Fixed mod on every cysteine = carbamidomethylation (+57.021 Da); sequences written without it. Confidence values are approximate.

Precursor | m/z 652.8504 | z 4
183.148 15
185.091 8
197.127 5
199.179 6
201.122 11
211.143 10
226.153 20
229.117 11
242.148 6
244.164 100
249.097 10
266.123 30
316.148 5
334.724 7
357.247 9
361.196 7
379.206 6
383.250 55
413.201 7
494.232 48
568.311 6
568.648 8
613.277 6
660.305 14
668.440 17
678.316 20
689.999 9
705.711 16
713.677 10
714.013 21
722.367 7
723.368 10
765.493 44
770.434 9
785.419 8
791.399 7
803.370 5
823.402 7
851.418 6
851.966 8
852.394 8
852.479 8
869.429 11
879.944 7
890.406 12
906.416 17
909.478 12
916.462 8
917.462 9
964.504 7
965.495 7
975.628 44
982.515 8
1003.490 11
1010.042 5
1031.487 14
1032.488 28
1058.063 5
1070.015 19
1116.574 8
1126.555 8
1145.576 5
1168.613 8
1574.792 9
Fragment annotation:
244.164: y2 +PK
357.247: y3 +L
770.434: y13²⁺
851.966: y14²⁺ +Y
568.311: y14³⁺
909.478: y15²⁺ +D
1058.063: y18²⁺ +PSI
705.711: y18³⁺
266.123: b2 +HQ
379.206: b3 +L
494.232: b4 +D
678.316: b6 +PS
791.399: b7 +I
906.416: b8 +D
689.999: b17³⁺
1070.015: b18²⁺ +A
713.677: b18³⁺
1126.555: b19²⁺ +L
226.153: y2-H2O
249.097: b2-NH3
361.196: b3-H2O
660.305: b6-H2O
183.148: internal-LP-CO
185.091: internal-PS
201.122: internal-SI
211.143: internal-LP
229.117: internal-LD
242.148: internal-QL
316.148: internal-SID
413.201: internal-LDPS
568.648: y14³⁺ M+1
714.013: b18³⁺ M+1
Match: HQLDPSIDYKVEREEVEALLPK (fairly confident)
Formula: C116H186N30O38
Calculated mass: 2607.3544 Da
Precursor error: +6.9 ppm
Backbone bonds with an ion: 11 of 21
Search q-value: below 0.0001
Species: Sparus aurata
Residues the ladder does not order: H1-Q2, P5-S6, K10-E17, P21-K22

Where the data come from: The sample was sourced from Sparus aurata. Digest: trypsin. Instrument of acquisition: Q Exactive.